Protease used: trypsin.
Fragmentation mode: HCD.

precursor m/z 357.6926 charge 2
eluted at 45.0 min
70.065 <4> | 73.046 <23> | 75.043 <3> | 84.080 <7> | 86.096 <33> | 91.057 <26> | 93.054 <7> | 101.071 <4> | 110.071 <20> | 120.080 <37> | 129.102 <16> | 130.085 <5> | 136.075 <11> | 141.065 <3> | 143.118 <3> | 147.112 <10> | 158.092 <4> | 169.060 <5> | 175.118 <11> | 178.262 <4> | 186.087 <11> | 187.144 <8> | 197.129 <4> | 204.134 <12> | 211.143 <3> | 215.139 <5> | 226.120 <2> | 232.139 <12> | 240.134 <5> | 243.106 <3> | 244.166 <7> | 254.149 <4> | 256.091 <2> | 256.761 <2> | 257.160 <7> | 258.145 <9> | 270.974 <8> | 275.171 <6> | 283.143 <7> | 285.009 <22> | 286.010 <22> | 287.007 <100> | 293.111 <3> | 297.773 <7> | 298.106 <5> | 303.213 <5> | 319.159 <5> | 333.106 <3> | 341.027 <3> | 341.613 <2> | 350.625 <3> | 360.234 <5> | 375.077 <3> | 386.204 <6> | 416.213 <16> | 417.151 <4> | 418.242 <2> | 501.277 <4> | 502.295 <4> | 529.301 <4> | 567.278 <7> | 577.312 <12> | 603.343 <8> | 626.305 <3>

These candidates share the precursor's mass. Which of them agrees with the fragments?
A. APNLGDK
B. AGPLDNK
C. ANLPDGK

C fits best.

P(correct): 0.95
Ion assignments: immonium P (70.065), immonium K-NH3 (84.080), immonium L/I (86.096), y1-H2O (129.102), y1-NH3 (130.085), y1 (147.112), a2 (158.092), b2-NH3 (169.060), b2 (186.087), y2 (204.134), y3 (319.159), y4 (416.213), y5 (529.301)